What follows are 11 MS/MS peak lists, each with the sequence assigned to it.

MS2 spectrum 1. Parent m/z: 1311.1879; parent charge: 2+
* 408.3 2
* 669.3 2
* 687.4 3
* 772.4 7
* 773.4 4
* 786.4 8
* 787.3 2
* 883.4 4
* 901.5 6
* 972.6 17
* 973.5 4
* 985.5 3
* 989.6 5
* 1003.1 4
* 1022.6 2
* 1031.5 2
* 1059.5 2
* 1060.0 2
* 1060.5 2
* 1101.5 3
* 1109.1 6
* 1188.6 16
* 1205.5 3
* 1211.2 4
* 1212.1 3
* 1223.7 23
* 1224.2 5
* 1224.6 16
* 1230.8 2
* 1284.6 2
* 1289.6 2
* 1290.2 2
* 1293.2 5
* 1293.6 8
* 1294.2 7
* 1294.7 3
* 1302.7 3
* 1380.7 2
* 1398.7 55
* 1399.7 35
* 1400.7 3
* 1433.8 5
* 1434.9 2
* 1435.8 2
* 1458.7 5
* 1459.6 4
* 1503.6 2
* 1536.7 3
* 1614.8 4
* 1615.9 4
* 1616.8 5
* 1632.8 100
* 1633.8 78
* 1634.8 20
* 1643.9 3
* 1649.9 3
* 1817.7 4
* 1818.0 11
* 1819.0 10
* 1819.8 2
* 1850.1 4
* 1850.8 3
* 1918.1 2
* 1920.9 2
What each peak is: y(7) (772.4), y(8) (901.5), y(10) (1101.5), y(11) (1188.6), y(13) (1398.7), y(15) (1632.8), y(17) (1818.0), y(21)^2+ (1059.5), y(22)^2+ (1109.1), y(24)^2+ (1211.2), b(11) (989.6), b(13) (1223.7), b(15) (1433.8), b(17) (1649.9), b(19) (1850.1), b(20) (1920.9), b(25)^2+ (1224.2), y(12)-NH3 (1284.6), y(13)-H2O (1380.7), y(15)-H2O (1614.8), b(8)-H2O (687.4), b(9)-H2O (786.4), y(9) or b(11)-NH3 (972.6), y(7) M+1 (773.4), b(9)-H2O M+1 (787.3), y(13) M+1 (1399.7), b(15) M+1 (1434.9), y(15)-H2O M+1 (1615.9), y(15) M+1 (1633.8), y(17) M+1 (1819.0)
Top candidate: VTGFVGGSVGKPHPLSEAEANAILDR
ID confidence: confident, 99%
Mods: none
Formula: C115H185N33O37
Explained intensity: 76%
Backbone bonds with an ion: 13 of 25

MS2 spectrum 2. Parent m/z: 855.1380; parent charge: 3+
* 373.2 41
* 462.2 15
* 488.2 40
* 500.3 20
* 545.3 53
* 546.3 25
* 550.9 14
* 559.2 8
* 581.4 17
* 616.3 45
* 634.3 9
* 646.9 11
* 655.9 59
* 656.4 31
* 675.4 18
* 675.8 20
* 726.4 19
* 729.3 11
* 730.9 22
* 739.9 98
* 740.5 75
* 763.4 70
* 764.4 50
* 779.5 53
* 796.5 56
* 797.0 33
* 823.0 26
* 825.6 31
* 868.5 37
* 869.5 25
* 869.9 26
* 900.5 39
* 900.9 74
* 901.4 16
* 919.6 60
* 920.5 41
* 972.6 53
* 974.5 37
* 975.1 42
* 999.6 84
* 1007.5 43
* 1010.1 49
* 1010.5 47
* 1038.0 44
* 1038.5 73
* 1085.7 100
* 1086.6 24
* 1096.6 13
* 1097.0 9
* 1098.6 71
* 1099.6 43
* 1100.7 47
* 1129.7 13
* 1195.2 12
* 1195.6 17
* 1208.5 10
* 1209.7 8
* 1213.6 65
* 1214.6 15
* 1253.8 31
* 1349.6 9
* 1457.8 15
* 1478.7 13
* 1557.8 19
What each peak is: y(9) (999.6), y(9)^2+ (500.3), y(10) (1100.7), y(10)^2+ (550.9), y(11) (1213.6), y(12)^2+ (655.9), y(14) (1478.7), y(14)^2+ (739.9), y(15)^2+ (796.5), y(16)^2+ (869.9), y(17)^2+ (919.6), y(20)^2+ (1096.6), b(6) (726.4), b(7) (825.6), b(8) (972.6), b(9) (1085.7), b(11) (1253.8), b(12)^2+ (675.8), b(22)^2+ (1195.2), y(12)-H2O^2+ (646.9), y(14)-H2O^2+ (730.9), b(5)-NH3 (581.4), b(21)-H2O^2+ (1129.7), b(9) M+1 (1086.6), y(11) M+1 (1214.6)
Top candidate: EIEILQVFLPAPLTPEEIDGAIR
ID confidence: probable, 90%
Mods: none
Formula: C118H191N27O36
Explained intensity: 40%
Backbone bonds with an ion: 10 of 22

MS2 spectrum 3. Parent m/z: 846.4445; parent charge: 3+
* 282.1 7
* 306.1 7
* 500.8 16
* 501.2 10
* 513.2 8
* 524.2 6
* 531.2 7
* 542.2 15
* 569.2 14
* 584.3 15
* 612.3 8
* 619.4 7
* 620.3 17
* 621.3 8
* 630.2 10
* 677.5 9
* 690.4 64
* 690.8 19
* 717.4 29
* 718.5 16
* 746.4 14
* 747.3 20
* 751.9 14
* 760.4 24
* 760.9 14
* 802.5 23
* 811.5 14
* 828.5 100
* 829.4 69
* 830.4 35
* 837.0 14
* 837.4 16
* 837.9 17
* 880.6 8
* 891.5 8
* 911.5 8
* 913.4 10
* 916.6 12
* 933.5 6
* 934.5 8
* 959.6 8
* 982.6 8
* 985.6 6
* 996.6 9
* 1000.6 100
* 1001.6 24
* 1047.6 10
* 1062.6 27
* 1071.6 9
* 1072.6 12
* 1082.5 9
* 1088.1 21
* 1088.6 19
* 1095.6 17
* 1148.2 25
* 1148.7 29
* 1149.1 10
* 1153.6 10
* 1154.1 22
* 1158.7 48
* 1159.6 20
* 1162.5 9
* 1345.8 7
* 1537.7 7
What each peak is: y(5) (620.3), y(9) (1000.6), y(9)^2+ (500.8), y(10) (1071.6), y(11) (1158.7), b(6) (569.2), b(10) (996.6), b(11) (1095.6), b(14)^2+ (690.4), b(16) (1537.7), b(20)^2+ (959.6), b(22)^2+ (1088.1), b(23)^2+ (1153.6), y(9)-H2O (982.6), y(13)-H2O^2+ (677.5), b(12)-H2O (1148.7), b(16)-H2O^2+ (760.4), y(5) M+1 (621.3), y(9) M+1 (1001.6), y(11) M+1 (1159.6)
Top candidate: AADPDVSLQVVANVSAPVALWAMGR
ID confidence: probable, 90%
Mods: none
Formula: C112H181N31O34S
Explained intensity: 39%
Backbone bonds with an ion: 9 of 24

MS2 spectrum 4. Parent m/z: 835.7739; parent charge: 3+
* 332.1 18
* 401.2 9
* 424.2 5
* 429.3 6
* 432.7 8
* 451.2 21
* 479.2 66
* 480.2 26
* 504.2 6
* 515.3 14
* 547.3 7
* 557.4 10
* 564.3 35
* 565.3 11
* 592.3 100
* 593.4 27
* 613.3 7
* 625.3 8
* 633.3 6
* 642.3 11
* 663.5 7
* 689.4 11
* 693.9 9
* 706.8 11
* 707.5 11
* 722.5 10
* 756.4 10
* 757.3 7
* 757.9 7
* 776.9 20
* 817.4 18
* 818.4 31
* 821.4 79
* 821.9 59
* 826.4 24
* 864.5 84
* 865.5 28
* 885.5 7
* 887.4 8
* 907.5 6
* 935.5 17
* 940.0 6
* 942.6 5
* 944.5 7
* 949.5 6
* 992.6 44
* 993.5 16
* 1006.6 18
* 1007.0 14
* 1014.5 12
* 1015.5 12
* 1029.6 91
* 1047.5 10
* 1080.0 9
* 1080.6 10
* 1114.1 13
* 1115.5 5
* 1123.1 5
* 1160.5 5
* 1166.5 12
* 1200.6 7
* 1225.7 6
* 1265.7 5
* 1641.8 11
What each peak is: y(8) (864.5), y(8)^2+ (432.7), y(9) (935.5), y(10) (992.6), y(11)^2+ (547.3), y(21)^2+ (1123.1), b(10) (1166.5), b(11) (1265.7), b(11)^2+ (633.3), b(12)^2+ (706.8), b(15) (1641.8), b(15)^2+ (821.4), y(4)-NH3 (429.3), y(5)-NH3 (592.3), y(19)-H2O^2+ (1006.6), y(21)-H2O^2+ (1114.1), b(14)-H2O^2+ (776.9), b(18)-H2O^2+ (940.0), b(20)^2+ or y(20)^2+ (1080.0), y(5)-NH3 M+1 (593.4), y(8) M+1 (865.5), y(10) M+1 (993.5)
Top candidate: FLSQPFFVAEVFTGAPGTYVSLK
ID confidence: probable, 90%
Mods: none
Formula: C122H177N25O32
Explained intensity: 45%
Backbone bonds with an ion: 7 of 22

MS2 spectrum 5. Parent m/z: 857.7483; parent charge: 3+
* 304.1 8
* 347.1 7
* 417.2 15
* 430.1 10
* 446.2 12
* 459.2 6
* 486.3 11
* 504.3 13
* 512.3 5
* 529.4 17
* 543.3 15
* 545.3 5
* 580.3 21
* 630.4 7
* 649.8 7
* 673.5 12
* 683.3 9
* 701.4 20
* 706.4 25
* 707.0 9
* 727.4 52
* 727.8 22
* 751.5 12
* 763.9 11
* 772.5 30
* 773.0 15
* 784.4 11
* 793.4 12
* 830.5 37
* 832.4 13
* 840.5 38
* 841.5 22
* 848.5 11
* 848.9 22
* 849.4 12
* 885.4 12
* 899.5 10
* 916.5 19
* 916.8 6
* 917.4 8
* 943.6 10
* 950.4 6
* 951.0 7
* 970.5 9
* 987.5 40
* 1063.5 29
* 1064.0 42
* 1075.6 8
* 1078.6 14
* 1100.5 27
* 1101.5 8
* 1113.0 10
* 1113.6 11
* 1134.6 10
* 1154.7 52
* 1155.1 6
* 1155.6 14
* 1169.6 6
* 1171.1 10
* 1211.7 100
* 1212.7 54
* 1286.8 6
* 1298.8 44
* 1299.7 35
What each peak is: y(3) (347.1), y(4) (446.2), y(5) (545.3), y(6) (673.5), y(8) (916.5), y(9) (987.5), y(10) (1100.5), y(14)^2+ (772.5), b(4) (417.2), b(7) (832.4), b(16)^2+ (885.4), b(17)^2+ (950.4), b(19)^2+ (1063.5), b(20)^2+ (1113.0), y(8)-NH3 (899.5), y(9)-NH3 (970.5), b(13)-H2O^2+ (727.4), y(10) M+1 (1101.5)
Top candidate: ESTVNWDPVDQTVLANEQVVDGR
ID confidence: probable, 90%
Mods: none
Formula: C109H171N31O41
Explained intensity: 27%
Backbone bonds with an ion: 11 of 22

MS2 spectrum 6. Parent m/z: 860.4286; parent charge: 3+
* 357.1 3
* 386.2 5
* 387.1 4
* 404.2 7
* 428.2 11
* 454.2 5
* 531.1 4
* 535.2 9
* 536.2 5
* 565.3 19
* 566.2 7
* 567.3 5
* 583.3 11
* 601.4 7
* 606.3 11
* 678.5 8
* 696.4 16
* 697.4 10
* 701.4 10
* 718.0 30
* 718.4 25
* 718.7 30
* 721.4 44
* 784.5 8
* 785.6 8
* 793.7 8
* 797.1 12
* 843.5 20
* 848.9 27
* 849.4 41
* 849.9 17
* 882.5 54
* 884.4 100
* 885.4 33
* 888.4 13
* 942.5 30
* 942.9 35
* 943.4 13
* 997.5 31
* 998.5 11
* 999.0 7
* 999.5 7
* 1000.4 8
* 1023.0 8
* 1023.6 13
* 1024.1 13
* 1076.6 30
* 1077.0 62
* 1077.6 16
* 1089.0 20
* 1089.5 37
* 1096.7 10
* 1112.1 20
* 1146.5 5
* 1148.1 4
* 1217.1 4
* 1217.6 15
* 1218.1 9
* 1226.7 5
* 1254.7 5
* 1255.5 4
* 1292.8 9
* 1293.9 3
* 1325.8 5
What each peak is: y(3) (404.2), y(4) (535.2), y(5) (606.3), y(6) (721.4), y(7) (884.4), y(8) (997.5), y(10) (1254.7), y(14)^2+ (849.4), y(15)^2+ (942.5), y(16)^2+ (999.0), b(5) (583.3), b(6) (696.4), b(7) (882.5), b(10) (1226.7), b(11) (1325.8), b(17)^2+ (1023.0), b(18)^2+ (1089.0), y(3)-H2O (386.2), b(5)-H2O (565.3), y(7) M+1 (885.4), y(8) M+1 (998.5), y(10) M+1 (1255.5)
Top candidate: EIVQLLWTENVEQIYDAMQEK
ID confidence: confident, 99%
Mods: none
Formula: C115H179N27O38S
Explained intensity: 45%
Backbone bonds with an ion: 11 of 20

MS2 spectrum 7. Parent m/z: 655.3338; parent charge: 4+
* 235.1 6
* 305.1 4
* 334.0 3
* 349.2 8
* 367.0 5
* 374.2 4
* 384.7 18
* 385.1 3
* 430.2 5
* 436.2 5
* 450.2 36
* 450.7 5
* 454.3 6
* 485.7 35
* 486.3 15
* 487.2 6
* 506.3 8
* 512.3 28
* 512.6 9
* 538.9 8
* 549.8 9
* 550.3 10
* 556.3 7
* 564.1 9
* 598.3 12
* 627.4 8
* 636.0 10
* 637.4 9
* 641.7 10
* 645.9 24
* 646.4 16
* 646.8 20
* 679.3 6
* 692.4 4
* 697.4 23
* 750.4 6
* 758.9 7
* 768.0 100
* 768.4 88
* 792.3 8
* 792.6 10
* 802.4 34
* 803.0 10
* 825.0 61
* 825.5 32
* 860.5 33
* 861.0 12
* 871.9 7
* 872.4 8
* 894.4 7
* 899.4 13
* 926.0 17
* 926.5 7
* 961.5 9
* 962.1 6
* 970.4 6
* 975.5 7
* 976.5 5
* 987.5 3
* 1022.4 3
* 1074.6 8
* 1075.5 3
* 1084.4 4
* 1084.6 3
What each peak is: y(4) (374.2), y(16)^2+ (768.0), y(16)^3+ (512.3), y(17)^2+ (825.0), y(17)^3+ (550.3), y(18)^2+ (860.5), y(19)^2+ (926.0), y(20)^2+ (961.5), y(20)^3+ (641.7), b(5) (598.3), b(6) (697.4), b(6)^2+ (349.2), b(7) (768.4), b(7)^2+ (384.7), b(8) (899.4), b(8)^2+ (450.2), b(9) (970.4), b(9)^2+ (485.7), y(16)-H2O^2+ (758.9), b(6)-H2O (679.3), b(7)-H2O (750.4)
Top candidate: HSPEFVAMANPDAATALHTALVAAGR
ID confidence: probable, 90%
Mods: none
Formula: C114H180N34O35S
Explained intensity: 58%
Backbone bonds with an ion: 7 of 25

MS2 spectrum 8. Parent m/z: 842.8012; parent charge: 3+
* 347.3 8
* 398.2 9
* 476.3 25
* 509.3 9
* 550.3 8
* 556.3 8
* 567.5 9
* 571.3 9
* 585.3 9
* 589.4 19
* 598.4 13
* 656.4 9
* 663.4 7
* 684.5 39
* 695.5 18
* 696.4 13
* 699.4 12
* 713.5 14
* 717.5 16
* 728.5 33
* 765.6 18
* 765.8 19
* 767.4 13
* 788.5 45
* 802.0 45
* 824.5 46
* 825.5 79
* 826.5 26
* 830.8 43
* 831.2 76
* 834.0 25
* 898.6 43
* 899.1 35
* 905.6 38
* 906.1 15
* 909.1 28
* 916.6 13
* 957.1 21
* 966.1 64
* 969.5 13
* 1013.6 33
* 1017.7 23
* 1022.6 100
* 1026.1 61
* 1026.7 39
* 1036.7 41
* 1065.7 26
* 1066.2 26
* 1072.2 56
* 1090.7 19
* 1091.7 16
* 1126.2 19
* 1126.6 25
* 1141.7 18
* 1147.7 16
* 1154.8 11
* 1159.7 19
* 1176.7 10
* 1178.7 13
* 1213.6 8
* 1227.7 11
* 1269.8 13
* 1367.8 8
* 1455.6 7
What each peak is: y(3) (347.3), y(4) (476.3), y(5) (589.4), y(6) (717.5), y(7) (788.5), y(8) (916.6), y(9) (1017.7), y(9)^2+ (509.3), y(11) (1159.7), b(7) (713.5), b(12) (1154.8), b(14) (1367.8), b(14)^2+ (684.5), b(19)^2+ (905.6), b(20)^2+ (969.5), b(21)^2+ (1026.1), b(22)^2+ (1090.7), b(23)^2+ (1126.2), b(24)^2+ (1176.7), y(5)-H2O (571.3), y(6)-H2O (699.4), y(11)-H2O (1141.7), y(23)-H2O^2+ (1147.7), b(7)-H2O (695.5)
Top candidate: LTLTGNIVTAAVNVAATQAQIEATR
ID confidence: probable, 90%
Mods: none
Formula: C108H188N32O37
Explained intensity: 30%
Backbone bonds with an ion: 12 of 24

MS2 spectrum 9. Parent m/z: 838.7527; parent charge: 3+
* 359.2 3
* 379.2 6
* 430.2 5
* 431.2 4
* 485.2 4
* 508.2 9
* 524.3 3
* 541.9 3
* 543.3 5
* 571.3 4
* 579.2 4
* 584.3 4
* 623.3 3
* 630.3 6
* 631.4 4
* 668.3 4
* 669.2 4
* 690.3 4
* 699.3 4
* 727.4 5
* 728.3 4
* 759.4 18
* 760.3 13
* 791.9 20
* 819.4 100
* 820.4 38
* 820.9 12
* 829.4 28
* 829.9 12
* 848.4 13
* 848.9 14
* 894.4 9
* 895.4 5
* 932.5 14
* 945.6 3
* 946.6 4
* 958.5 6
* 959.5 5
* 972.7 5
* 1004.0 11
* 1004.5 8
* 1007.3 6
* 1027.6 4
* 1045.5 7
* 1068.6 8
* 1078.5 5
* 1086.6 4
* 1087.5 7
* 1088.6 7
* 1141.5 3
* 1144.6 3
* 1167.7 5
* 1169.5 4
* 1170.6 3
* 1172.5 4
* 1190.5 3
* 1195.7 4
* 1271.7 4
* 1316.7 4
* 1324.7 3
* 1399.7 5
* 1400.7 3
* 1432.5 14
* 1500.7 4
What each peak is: y(3) (379.2), y(4) (508.2), y(7) (819.4), y(8) (932.5), y(10) (1190.5), y(12) (1432.5), y(20)^2+ (1086.6), b(11)^2+ (541.9), b(12) (1195.7), b(13) (1324.7), b(14)^2+ (727.4), b(15)^2+ (791.9), b(16)^2+ (848.9), b(19)^2+ (1004.0), b(20)^2+ (1068.6), y(10)-H2O (1172.5), b(6)-H2O (623.3), y(7) M+1 (820.4)
Top candidate: ARDQGIAVGDVIEEELPDVEFGR
ID confidence: probable, 90%
Mods: none
Formula: C108H172N30O39
Explained intensity: 48%
Backbone bonds with an ion: 9 of 22

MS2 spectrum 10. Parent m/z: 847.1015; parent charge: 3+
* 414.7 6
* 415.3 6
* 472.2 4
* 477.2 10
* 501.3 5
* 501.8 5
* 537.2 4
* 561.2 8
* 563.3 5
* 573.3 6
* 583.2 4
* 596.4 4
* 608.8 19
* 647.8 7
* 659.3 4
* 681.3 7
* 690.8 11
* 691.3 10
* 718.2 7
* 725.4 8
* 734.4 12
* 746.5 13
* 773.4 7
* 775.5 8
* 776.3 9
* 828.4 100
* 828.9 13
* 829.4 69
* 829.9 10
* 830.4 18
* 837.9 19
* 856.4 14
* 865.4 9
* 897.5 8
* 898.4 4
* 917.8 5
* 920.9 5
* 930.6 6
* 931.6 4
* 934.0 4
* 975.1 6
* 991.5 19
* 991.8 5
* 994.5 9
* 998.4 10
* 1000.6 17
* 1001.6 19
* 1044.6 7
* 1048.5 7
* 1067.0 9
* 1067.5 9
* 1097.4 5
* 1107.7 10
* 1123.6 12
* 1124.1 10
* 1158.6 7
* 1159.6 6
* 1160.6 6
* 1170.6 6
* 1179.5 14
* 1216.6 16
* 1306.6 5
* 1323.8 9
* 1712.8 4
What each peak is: y(5) (561.2), y(8) (828.4), y(8)^2+ (414.7), y(9) (991.5), y(12) (1216.6), y(12)^2+ (608.8), y(13)^2+ (659.3), y(15)^2+ (773.4), y(17)^2+ (897.5), b(6) (746.5), b(8) (994.5), b(9) (1107.7), b(11) (1323.8), b(15)^2+ (856.4), y(10)-H2O (1044.6), y(16)-H2O^2+ (837.9), y(20)-H2O^2+ (1067.0), y(21)-H2O^2+ (1123.6), b(11)-NH3 (1306.6)
Top candidate: FQLPLFTFIDTPGAYPGIGAEER
ID confidence: probable, 90%
Mods: none
Formula: C120H175N27O34
Explained intensity: 42%
Backbone bonds with an ion: 8 of 22

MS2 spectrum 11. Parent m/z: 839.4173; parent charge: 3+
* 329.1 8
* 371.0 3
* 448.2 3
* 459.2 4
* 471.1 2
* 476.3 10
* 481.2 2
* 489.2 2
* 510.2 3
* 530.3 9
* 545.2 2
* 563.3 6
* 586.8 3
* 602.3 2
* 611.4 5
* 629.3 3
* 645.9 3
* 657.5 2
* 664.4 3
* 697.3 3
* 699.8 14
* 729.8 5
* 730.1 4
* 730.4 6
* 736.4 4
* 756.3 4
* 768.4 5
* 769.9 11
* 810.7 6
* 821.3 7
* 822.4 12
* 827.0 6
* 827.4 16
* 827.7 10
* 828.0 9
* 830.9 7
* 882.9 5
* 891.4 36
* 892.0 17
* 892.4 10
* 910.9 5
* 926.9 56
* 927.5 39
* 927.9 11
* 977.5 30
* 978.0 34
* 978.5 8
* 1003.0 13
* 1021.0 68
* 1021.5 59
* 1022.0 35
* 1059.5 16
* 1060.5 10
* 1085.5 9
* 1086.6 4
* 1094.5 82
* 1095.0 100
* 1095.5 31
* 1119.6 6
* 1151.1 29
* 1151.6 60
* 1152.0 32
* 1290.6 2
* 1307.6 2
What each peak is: y(4) (489.2), y(5) (602.3), y(14)^2+ (769.9), y(15)^2+ (827.4), y(16)^2+ (891.4), y(17)^2+ (926.9), y(18)^2+ (978.0), y(19)^2+ (1021.0), y(20)^2+ (1095.0), y(21)^2+ (1151.6), b(3) (329.1), b(4) (476.3), b(5) (563.3), b(6) (664.4), b(11)^2+ (611.4), y(10)-H2O (1119.6), y(20)-H2O^2+ (1085.5), b(4)-NH3 (459.2), b(12)-H2O (1290.6), b(16)-H2O^2+ (830.9), a(4) (448.2)
Top candidate: SQIFSTAEDNQSAVTVHVLQGER
ID confidence: probable, 90%
Mods: none
Formula: C106H170N32O39
Explained intensity: 44%
Backbone bonds with an ion: 11 of 22

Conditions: Sample details: organism: Sulfobacillus thermosulfidooxidans; strain: DSM 9293; genome: GCF_900176145.1; material: planktonic cells. Cleavage enzyme: trypsin. The data come from LTQ Orbitrap Elite. Fragment m/z values are accurate only to about 0.5.